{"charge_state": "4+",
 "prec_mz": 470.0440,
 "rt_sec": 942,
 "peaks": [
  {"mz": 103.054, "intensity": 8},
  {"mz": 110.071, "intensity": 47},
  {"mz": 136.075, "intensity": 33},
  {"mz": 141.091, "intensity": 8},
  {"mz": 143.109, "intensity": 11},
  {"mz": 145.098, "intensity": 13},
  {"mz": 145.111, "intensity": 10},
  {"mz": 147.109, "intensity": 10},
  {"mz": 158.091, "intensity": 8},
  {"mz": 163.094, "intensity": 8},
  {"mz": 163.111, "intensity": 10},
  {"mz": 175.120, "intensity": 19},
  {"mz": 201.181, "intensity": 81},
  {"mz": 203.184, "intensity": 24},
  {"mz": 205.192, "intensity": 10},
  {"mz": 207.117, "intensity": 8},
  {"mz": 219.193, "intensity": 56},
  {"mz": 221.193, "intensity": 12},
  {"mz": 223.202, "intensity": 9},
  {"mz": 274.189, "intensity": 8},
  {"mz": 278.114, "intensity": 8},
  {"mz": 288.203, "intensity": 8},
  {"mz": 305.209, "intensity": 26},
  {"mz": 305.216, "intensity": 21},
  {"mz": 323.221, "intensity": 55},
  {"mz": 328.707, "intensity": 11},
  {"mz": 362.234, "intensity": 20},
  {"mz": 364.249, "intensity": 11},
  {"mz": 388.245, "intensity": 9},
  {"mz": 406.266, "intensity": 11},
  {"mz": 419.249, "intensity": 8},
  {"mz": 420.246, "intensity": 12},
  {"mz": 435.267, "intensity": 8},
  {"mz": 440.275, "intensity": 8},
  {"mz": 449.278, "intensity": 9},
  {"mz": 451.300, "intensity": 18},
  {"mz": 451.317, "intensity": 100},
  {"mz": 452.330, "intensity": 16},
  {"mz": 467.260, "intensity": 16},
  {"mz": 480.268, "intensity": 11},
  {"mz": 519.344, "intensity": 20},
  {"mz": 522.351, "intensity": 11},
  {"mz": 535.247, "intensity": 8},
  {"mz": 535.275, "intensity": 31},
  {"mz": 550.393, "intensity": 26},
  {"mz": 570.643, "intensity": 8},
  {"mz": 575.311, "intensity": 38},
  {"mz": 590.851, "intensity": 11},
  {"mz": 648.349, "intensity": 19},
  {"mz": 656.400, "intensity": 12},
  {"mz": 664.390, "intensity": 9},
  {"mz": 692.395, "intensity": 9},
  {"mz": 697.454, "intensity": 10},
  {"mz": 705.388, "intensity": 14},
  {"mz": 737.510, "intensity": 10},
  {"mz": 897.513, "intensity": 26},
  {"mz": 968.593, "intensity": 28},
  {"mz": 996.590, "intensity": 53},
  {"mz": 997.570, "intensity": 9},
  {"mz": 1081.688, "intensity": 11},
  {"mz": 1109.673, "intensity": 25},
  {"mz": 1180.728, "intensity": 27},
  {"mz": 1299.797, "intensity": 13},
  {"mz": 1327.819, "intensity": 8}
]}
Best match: [iTRAQ8plex]-K[iTRAQ8plex]AVN[Deamidated]SAFVK[iTRAQ8plex] (moderate)
Fragment matches:
m/z 305.209: cleaved tag
m/z 451.317: y1
m/z 550.393: y2
m/z 590.851: b6++
m/z 664.390: b7++
m/z 697.454: y3
m/z 737.510: b1
m/z 1109.673: b5
m/z 1180.728: b6

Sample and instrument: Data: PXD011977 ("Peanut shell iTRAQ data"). Species of origin: Arachis hypogaea. Recorded for this sample: run type: fraction series; material: shell; extract: high-pH reversed-phase peptide fraction; itraq channels: mixed treatment conditions. Proteolysis was carried out with trypsin. Mass spectrometer used: TripleTOF 5600.